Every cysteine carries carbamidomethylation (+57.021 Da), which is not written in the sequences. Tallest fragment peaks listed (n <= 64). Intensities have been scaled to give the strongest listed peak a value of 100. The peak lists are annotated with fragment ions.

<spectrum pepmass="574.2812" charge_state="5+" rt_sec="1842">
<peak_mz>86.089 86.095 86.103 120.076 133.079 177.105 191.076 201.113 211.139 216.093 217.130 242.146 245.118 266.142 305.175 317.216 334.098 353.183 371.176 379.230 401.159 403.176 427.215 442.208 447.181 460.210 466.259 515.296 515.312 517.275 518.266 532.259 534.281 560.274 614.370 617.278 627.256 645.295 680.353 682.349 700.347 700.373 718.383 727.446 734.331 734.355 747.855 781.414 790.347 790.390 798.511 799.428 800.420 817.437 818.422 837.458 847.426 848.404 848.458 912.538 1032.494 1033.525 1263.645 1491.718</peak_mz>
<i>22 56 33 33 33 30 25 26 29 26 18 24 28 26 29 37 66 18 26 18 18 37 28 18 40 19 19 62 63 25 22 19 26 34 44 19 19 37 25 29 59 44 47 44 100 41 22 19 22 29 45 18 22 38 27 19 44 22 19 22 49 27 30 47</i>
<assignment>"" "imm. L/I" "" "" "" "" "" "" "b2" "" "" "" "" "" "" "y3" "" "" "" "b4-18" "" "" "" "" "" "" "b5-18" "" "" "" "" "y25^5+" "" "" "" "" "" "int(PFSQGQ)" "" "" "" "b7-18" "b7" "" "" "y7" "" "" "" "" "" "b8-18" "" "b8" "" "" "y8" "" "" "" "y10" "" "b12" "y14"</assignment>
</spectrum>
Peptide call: LPSVSFSVISMDLPFSQGQICGAEGIK [probable, 90%]
Formula: C127H203N31O40S2
Calculated monoisotopic mass: 2866.4245 Da
Precursor error: -19.1 ppm
Cleavages seen: 9 of 26
Species: Helicobacter pylori

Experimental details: Sample conditions: organism: Helicobacter pylori. Protease used: trypsin.